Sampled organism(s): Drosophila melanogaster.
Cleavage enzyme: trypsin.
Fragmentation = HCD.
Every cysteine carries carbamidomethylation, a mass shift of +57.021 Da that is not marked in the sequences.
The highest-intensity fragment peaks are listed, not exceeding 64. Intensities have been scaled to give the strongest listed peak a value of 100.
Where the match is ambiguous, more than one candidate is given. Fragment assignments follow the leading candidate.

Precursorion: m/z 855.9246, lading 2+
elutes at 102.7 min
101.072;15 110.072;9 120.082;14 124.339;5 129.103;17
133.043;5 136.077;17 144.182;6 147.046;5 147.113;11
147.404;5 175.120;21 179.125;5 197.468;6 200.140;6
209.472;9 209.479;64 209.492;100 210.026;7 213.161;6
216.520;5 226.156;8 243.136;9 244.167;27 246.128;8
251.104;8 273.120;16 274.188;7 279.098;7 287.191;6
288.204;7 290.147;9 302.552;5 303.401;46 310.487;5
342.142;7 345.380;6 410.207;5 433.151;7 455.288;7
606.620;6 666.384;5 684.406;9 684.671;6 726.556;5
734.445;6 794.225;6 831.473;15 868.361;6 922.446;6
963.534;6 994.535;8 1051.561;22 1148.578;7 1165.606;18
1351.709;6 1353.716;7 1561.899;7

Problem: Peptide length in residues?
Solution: Residue count: 15.

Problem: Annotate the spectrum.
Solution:
ion	m/z
y1 +K	147.113
y2 +P	244.167
y6	684.406
y7 +F	831.473
y8 +Y	994.535
y9 +G	1051.561
y10 +N	1165.606
b3 +SGQ	273.120
b4 +C	433.151
y1-18	129.103
y2-18	226.156
y10-17	1148.578
imm. Q	101.072
imm. F	120.082
imm. C(cam)	133.043
imm. Y	136.077

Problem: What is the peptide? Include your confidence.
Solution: SGQCLNGYFAQQLPK, probability 99%

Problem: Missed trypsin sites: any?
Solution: No site was missed.

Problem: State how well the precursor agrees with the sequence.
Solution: m/z calculated: 855.9170. Resulting error: +8.8 ppm.

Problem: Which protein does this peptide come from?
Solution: Inactive serine protease scarface (scaf, Q7K5M0), residues 93 to 107.

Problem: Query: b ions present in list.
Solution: b3 and b4.